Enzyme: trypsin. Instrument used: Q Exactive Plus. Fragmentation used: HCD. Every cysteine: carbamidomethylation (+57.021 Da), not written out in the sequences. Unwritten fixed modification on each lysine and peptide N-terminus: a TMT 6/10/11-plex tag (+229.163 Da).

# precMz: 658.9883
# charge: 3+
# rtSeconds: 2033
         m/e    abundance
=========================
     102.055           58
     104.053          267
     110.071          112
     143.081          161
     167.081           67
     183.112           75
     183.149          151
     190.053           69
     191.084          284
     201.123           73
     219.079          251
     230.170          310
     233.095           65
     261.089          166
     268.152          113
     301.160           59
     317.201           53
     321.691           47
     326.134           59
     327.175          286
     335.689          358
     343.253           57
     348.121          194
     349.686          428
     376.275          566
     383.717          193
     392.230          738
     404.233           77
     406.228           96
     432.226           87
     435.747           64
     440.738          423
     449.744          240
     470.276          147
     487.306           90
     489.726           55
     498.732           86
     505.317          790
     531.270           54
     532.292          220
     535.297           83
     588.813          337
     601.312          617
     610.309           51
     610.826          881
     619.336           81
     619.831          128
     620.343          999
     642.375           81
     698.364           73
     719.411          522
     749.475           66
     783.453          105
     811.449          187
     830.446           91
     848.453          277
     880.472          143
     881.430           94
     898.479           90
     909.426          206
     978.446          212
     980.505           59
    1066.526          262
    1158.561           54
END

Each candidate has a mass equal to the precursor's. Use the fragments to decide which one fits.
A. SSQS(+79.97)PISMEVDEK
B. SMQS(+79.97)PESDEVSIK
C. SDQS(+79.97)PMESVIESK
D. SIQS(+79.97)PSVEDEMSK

Candidate A.

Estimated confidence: 99%
Annotated peaks: 620.343 = y3, 505.317 = y2, 601.312 = b4-H3PO4, 376.275 = y1, 719.411 = y4, 230.170 = intact tag, 191.084 = int(SM-CO), 848.453 = y5, 104.053 = immonium M, 1066.526 = y7, 219.079 = int(SM), 532.292 = b3, 978.446 = b7-H2O, 909.426 = b6, 348.121 = int(SME), 811.449 = b6-H3PO4, 261.089 = int(ME), 881.430 = a6, 830.446 = y5-H2O, 898.479 = b7-H3PO4, 487.306 = y2-H2O, 404.233 = b2, 183.112 = int(IS-H2O), 201.123 = int(IS), 698.364 = b5-H3PO4, 233.095 = int(ME-CO), 102.055 = immonium E, 1158.561 = b9-H3PO4, 317.201 = b1